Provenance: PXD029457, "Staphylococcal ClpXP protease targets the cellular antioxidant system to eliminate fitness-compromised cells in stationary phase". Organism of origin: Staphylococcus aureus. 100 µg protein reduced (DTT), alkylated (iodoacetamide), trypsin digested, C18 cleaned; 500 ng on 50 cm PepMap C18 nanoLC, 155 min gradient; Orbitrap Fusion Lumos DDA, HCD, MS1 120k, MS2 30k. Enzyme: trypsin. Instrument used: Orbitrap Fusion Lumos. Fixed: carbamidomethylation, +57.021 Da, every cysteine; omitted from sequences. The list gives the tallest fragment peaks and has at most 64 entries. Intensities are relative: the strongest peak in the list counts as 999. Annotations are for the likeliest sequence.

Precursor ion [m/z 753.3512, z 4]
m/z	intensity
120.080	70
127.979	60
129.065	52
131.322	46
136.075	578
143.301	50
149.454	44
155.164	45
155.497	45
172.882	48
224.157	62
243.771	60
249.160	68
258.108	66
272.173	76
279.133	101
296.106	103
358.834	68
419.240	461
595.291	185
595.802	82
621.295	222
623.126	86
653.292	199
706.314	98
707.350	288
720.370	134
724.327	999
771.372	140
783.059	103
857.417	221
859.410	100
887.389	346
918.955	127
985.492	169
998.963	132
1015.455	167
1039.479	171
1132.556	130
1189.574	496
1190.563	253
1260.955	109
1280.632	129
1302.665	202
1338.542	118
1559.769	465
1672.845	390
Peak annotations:
272.173: y2+
419.240: y3+
621.295: y5+
720.370: y6+
857.417: y7+
985.492: y8+
1132.556: y9+
1189.574: y10+
595.291: y10++
1302.665: y11+
1559.769: y13+
1672.845: y14+
653.292: b6+
724.327: b7+
887.389: b8+
1015.455: b9+
1338.542: b11+
707.350: y12-NH3++
771.372: y13-H2O++
706.314: b7-H2O+
258.108: int(EQ)
120.080: Imm-F
136.075: Imm-Y
Best candidate: THDLDAAYQCYIEQLGFQHVSDFPR
Confidence: near certain
Modified residues: only the fixed ones
Monoisotopic mass: 3009.3716 Da
Error: +1.4 ppm
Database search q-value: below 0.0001
Neutral mass: 3009.376 Da